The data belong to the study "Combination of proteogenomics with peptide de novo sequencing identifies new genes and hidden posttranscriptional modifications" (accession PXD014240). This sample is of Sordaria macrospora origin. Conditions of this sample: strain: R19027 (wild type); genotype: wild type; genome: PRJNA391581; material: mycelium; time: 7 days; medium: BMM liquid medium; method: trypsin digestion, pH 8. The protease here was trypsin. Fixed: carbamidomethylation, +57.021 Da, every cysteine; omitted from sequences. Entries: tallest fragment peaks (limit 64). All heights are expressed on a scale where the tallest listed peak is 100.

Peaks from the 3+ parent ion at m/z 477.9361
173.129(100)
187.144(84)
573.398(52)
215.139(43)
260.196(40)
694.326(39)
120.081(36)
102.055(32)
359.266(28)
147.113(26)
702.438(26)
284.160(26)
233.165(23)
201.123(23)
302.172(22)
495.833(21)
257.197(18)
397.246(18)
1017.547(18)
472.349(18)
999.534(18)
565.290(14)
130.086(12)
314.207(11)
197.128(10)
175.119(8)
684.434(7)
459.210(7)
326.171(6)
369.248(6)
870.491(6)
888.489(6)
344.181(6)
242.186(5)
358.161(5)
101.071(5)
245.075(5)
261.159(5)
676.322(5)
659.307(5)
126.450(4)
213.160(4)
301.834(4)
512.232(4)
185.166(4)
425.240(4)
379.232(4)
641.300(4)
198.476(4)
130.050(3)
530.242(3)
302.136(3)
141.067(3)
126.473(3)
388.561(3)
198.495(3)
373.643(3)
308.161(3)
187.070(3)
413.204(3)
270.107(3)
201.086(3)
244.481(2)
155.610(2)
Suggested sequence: SLTIEDAETLVLK
Confidence: almost certain
Mods: none
Share of listed intensity explained: 72%
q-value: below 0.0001
Organism: Sordaria macrospora
Measured neutral mass: 1430.786 Da
Ions assigned: 147.113 is y1, 260.196 is y2, 359.266 is y3, 472.349 is y4, 573.398 is y5, 702.438 is y6, 1017.547 is y9, 201.123 is b2, 302.172 is b3, 130.086 is y1-NH3, 242.186 is y2-H2O, 684.434 is y6-H2O, 870.491 is y8-H2O, 999.534 is y9-H2O, 284.160 is b3-H2O, 397.246 is b4-H2O, 173.129 is a2, 185.166 is LV-CO internal, 187.070 is DA internal, 187.144 is LT-CO internal, 197.128 is LT-H2O internal, 201.086 is AE internal, 213.160 is LV internal, 215.139 is LT internal, 245.075 is ED internal, 302.136 is AET internal, 314.207 is TLV internal, 326.171 is TIE-H2O internal, 344.181 is TIE internal, 358.161 is IED internal, 459.210 is TIED internal, 102.055 is immonium E